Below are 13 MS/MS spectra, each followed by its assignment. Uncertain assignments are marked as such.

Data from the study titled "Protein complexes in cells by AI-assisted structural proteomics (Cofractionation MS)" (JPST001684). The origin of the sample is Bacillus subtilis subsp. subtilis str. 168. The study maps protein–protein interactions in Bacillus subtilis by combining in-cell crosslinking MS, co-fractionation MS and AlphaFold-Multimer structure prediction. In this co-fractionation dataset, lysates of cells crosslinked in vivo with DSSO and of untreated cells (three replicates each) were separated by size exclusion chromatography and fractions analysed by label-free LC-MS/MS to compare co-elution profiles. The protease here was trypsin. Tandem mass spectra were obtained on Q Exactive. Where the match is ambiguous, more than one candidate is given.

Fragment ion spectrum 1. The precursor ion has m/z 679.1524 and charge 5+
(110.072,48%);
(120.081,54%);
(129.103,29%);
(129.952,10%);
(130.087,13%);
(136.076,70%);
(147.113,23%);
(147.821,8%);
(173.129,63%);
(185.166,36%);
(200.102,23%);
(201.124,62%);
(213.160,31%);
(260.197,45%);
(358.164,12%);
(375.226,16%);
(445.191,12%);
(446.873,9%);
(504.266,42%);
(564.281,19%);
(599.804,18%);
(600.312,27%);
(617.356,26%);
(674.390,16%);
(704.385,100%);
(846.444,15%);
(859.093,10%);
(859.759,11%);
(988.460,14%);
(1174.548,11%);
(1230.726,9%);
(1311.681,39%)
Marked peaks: 147.113 = y1 +K, 260.197 = y2 +L, 375.226 = y3 +D, 504.266 = y4 +E, 617.356 = y5 +I, 704.385 = y6 +S, 846.444 = b8, 564.281 = b11(2+) +HGS, 599.804 = b12(2+) +A, 1311.681 = b13 +L, 859.093 = b24(3+), 129.103 = y1-18, 130.087 = y1-17, 173.129 = int. LS-28, 185.166 = int. VL-28, 201.124 = int. LS, 213.160 = int. VL, 358.164 = int. IED, 445.191 = int. SIED, 110.072 = Imm-H, 120.081 = Imm-F, 136.076 = Imm-Y
Candidate: DRFVLSAGHGSALLYSMLHLSGFDLSIEDLK
Certainty: good
Molecular formula: C153H239N39O46S

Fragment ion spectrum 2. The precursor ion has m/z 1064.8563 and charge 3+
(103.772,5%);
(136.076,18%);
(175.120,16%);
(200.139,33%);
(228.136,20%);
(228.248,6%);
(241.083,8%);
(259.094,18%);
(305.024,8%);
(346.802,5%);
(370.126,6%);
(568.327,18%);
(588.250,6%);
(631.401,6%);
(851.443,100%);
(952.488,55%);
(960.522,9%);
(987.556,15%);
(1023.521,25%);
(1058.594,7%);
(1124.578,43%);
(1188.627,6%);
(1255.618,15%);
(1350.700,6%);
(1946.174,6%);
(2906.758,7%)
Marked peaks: 175.120 = y1 +R, 568.327 = y4 +FFV, 851.443 = y7 +PAD, 952.488 = y8 +T, 1023.521 = y9 +A, 1124.578 = y10 +T, 1255.618 = y11 +M, 228.136 = b2 +NI, 987.556 = b9, 1058.594 = b10 +A, 1350.700 = b12 +EY, 200.139 = a2, 241.083 = int. EE-18, 259.094 = int. EE, 136.076 = Imm-Y
Candidate: NIPVHILAEAEYSIEEEMTATPADFFVR
Certainty: good
Molecular formula: C144H218N34O46S

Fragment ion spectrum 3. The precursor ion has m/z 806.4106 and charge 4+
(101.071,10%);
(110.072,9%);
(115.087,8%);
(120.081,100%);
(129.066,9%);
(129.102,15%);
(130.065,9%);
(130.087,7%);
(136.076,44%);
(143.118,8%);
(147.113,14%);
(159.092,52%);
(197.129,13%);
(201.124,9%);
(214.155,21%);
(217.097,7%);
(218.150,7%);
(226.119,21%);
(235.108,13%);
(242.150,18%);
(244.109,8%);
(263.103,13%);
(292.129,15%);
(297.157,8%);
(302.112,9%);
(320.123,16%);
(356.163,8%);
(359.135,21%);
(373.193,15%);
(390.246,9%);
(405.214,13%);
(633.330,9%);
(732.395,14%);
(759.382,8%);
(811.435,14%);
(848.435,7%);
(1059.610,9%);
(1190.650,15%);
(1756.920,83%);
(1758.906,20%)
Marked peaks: 147.113 = y1 +K, 390.246 = y3 +SR, 633.330 = y5 +NE, 732.395 = y6 +V, 1059.610 = y9 +TLI, 1190.650 = y10 +M, 1756.920 = y15, 242.150 = b2 +QI, 373.193 = b3 +M, 848.435 = b7, 129.102 = y1-18, 130.087 = y1-17, 356.163 = b3-17, 759.382 = b6-18, 101.071 = a1, 214.155 = a2, 226.119 = int. PQ, 244.109 = int. GW, 292.129 = int. YQ, 302.112 = int. WD, 359.135 = int. GWD, 405.214 = int. IYQ, 110.072 = Imm-H, 120.081 = Imm-F, 136.076 = Imm-Y, 159.092 = Imm-W
Candidate: QIMIYQAFGWDIPQFGHMTLIVNESRK
Certainty: good
Molecular formula: C148H224N38O39S2

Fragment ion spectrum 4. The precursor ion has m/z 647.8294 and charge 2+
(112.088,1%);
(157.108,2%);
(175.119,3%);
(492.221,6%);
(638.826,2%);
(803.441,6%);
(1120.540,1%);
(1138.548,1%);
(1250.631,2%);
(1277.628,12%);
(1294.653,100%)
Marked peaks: 175.119 = y1 +R, 803.441 = y8, 1138.548 = y11 +GYD, 492.221 = b4, 1120.540 = b11, 157.108 = y1-18, 638.826 = parent-18(2+), 1294.653 = parent, 112.088 = Imm-R-17
Candidate: RGYDVVASTGNR
Certainty: good
Molecular formula: C53H87N19O19

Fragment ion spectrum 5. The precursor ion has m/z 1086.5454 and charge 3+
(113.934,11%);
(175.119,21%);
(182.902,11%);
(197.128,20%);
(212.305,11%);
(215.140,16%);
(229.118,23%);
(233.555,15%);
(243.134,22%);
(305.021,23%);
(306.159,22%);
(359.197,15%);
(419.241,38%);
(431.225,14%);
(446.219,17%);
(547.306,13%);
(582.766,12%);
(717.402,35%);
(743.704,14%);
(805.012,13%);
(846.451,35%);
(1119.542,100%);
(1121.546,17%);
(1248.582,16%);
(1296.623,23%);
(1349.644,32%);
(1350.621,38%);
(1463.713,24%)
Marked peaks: 175.119 = y1 +R, 306.159 = y2 +M, 419.241 = y3 +I, 547.306 = y4 +Q, 717.402 = y6 +GL, 846.451 = y7 +E, 1119.542 = y10 +GSE, 1248.582 = y11 +E, 1349.644 = y12 +T, 243.134 = b2 +EI, 1296.623 = b11, 215.140 = a2, 229.118 = int. ID
Candidate: EIDLRTPINEDGTVEIITEGSEEGLQIMR
Certainty: good
Molecular formula: C137H229N37O52S

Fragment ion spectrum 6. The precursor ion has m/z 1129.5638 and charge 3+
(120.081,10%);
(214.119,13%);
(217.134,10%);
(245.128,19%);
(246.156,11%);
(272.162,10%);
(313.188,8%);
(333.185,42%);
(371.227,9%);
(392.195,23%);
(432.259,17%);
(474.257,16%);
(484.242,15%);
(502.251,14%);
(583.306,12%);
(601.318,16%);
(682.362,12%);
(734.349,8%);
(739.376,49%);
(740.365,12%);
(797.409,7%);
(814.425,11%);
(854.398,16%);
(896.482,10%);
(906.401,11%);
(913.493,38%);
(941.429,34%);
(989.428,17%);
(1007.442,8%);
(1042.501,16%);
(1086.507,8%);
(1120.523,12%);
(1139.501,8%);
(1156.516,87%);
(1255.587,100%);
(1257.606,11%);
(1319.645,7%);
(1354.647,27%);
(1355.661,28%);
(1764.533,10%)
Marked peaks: 246.156 = y2 +RA, 333.185 = y3 +S, 432.259 = y4 +V, 682.362 = y6 +SY, 739.376 = y7 +G, 854.398 = y8 +D, 941.429 = y9 +S, 1156.516 = y11 +NT, 1255.587 = y12 +V, 1354.647 = y13 +V, 502.251 = b5, 601.318 = b6 +V, 814.425 = b8 +VN, 913.493 = b9 +V, 1139.501 = y11-17, 484.242 = b5-18, 583.306 = b6-18, 797.409 = b8-17, 896.482 = b9-17, 474.257 = a5, 214.119 = int. VN, 217.134 = int. PF-28, 245.128 = int. PF, 272.162 = int. TGL, 313.188 = int. VVN, 371.227 = int. TGLV, 392.195 = int. PFF, 734.349 = int. PFFVNE, 120.081 = Imm-F, 1355.661 = y13 isotope
Candidate: TETGLVVNVPFFVNEGDTLVVNTSDGSYVSRA
Certainty: good
Molecular formula: C149H232N38O52

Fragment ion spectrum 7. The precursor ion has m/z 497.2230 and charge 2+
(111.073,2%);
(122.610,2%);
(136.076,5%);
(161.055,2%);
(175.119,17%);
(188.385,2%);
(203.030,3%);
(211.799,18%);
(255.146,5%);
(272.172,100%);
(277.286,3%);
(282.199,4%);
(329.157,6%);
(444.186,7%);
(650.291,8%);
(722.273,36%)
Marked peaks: 175.119 = y1 +R, 272.172 = y2 +P, 722.273 = b6, 255.146 = y2-17, 329.157 = int. DGR, 444.186 = int. DDGR, 136.076 = Imm-Y
Candidate: YDDGRDPR
Certainty: fair

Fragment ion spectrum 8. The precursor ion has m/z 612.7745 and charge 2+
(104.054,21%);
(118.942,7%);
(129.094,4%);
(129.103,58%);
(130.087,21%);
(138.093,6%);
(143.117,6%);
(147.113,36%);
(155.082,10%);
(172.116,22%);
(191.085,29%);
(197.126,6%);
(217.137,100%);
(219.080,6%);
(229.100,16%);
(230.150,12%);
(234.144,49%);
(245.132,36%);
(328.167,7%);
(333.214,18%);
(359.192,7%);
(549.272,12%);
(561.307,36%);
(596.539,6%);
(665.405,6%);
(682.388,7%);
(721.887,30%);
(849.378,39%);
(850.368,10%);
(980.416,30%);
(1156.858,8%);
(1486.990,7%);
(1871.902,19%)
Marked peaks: 147.113 = y1 +K, 549.272 = y5, 849.378 = y9, 980.416 = y10 +M, 245.132 = b2 +ML, 129.103 = y1-18, 130.087 = y1-17, 217.137 = a2, 104.054 = Imm-M
Candidate: MLMGAGDEMAAK
Certainty: good
Molecular formula: C49H85N13O17S3

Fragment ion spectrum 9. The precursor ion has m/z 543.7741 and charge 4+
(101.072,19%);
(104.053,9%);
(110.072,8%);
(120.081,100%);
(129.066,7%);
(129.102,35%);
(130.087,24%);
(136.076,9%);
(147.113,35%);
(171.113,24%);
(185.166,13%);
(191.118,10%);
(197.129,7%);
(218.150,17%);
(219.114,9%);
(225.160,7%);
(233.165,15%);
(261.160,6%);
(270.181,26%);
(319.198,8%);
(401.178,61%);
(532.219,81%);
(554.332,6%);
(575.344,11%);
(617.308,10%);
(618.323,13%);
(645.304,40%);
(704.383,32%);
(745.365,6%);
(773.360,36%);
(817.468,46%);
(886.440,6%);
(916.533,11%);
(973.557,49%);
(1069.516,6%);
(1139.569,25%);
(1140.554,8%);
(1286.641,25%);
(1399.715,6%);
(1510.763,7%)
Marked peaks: 147.113 = y1 +K, 218.150 = y2 +A, 319.198 = y3 +T, 1139.569 = y10, 1286.641 = y11 +F, 1399.715 = y12 +L, 401.178 = b3 +RED, 532.219 = b4 +M, 645.304 = b5 +L, 773.360 = b6 +Q, 886.440 = b7 +L, 129.102 = y1-18, 130.087 = y1-17, 1510.763 = y13-17, 617.308 = a5, 745.365 = a6, 191.118 = int. FA-28, 219.114 = int. FA, 233.165 = int. LF-28, 261.160 = int. LF, 101.072 = Imm-Q, 104.053 = Imm-M, 120.081 = Imm-F, 136.076 = Imm-Y
Candidate: REDMLQLFADSDRYLTAK
Certainty: firm
Molecular formula: C94H150N26O31S

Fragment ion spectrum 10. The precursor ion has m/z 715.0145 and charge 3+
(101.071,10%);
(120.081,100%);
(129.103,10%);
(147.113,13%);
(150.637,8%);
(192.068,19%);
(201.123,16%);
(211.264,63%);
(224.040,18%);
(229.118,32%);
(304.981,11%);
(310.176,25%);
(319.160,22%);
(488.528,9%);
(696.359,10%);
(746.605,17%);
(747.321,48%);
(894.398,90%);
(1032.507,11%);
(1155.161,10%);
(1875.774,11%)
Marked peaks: 147.113 = y1 +K, 310.176 = y2 +Y, 696.359 = y6, 747.321 = b7, 894.398 = b8 +F, 129.103 = y1-18, 201.123 = int. SL, 101.071 = Imm-Q, 120.081 = Imm-F
Candidate: RSGTESEFPLQNTGSLEYK
Certainty: good
Molecular formula: C92H143N25O34

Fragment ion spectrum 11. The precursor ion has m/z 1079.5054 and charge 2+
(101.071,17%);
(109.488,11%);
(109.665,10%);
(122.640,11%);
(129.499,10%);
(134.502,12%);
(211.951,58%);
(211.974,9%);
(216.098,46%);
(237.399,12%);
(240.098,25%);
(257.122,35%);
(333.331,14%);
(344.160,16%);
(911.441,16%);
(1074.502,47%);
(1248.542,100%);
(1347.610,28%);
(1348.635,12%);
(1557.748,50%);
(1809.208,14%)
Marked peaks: 1074.502 = y8, 1248.542 = y9 +C[+71.0371], 1347.610 = y10 +V, 1557.748 = y12 +PL, 216.098 = b2 +SQ, 344.160 = b3 +Q, 257.122 = int. QQ, 101.071 = Imm-Q
Candidate: SQQQEPLVC[+71.0371]PNYQSYFR
Certainty: good

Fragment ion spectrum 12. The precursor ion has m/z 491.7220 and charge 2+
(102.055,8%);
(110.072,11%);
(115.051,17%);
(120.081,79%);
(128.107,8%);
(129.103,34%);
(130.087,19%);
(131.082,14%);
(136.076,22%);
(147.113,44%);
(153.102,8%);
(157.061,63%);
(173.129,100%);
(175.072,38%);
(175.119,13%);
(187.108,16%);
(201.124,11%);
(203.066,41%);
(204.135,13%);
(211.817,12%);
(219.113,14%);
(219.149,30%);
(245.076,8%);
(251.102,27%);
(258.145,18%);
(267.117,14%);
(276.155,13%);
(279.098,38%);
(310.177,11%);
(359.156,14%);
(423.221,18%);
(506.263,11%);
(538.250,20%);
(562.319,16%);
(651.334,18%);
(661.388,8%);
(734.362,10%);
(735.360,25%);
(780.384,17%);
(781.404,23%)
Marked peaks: 147.113 = y1 +K, 276.155 = y2 +E, 423.221 = y3 +F, 538.250 = y4 +D, 651.334 = y5 +L, 780.384 = y6 +E, 203.066 = b2 +SD, 129.103 = y1-18, 130.087 = y1-17, 258.145 = y2-18, 175.072 = a2, 102.055 = Imm-E, 120.081 = Imm-F
Candidate: SDELDFEK
Certainty: firm
Molecular formula: C42H63N9O18

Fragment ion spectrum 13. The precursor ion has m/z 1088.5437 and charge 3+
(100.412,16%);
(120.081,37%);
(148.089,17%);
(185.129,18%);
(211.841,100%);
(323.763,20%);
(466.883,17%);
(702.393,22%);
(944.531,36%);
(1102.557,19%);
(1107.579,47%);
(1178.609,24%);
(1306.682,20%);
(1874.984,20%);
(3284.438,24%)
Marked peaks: 702.393 = y6, 944.531 = y8 +EI, 1107.579 = y9 +Y, 1178.609 = y10 +A, 1306.682 = y11 +Q, 185.129 = b2 +IA, 120.081 = Imm-F
Candidate: IALEFVGHPQC[+71.0371]TVNTFEQAYEIVNTVNR
Certainty: tentative